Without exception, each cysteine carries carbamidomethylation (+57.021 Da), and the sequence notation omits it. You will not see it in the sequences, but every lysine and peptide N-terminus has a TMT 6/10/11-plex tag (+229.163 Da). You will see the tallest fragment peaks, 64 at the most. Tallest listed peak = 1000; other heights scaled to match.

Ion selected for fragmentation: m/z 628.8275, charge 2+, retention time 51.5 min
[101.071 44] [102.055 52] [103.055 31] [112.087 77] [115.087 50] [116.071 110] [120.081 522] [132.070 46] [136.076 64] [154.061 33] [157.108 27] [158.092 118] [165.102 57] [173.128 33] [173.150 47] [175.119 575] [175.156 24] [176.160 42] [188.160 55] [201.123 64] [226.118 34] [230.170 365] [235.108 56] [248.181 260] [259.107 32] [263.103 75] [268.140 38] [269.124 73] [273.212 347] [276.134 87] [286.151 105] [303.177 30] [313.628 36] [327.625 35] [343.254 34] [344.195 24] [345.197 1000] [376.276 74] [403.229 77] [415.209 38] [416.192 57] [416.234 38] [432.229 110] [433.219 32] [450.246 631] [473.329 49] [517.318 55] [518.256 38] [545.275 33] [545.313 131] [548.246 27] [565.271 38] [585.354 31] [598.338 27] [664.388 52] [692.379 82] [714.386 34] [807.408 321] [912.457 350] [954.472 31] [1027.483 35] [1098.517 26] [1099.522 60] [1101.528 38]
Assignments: 175.12 y1 +R; 303.18 y2 +Q; 450.25 y3 +F; 565.27 y4 +D; 912.46 y7 +SLF; 345.20 b1 +N[+0.9840]; 432.23 b2 +S; 545.31 b3 +L; 692.38 b4 +F; 807.41 b5 +D; 954.47 b6 +F; 157.11 y1-H2O; 158.09 y1-NH3; 286.15 y2-NH3; 433.22 y3-NH3; 548.25 y4-NH3; 517.32 a3; 664.39 a4; 173.13 int SL-CO; 201.12 int SL; 235.11 int FD-CO; 263.10 int FD; 276.13 int FQ; 101.07 imm. Q; 112.09 imm. R-NH3; 120.08 imm. F; 230.17 cleaved tag
First choice: N[+0.9840]SLFDFQR (confidence 99%)
Mods: deamidation on N1; Formula: C54[13C]4H86N13[15N]O17; Calculated mass: 1255.6400 Da; Precursor mass error: +0.4 ppm; Explained intensity: 70%; Bond coverage: 7 of 7; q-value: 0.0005; Protein: Fibrinogen alpha chain (Fga, E9PV24); Protein positions: 91-98; Species: Mus musculus; Order taken from the database: none

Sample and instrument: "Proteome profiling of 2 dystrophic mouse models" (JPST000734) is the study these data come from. This sample is of Mus musculus origin. Digested with trypsin. Run on Q Exactive, fragmented with HCD.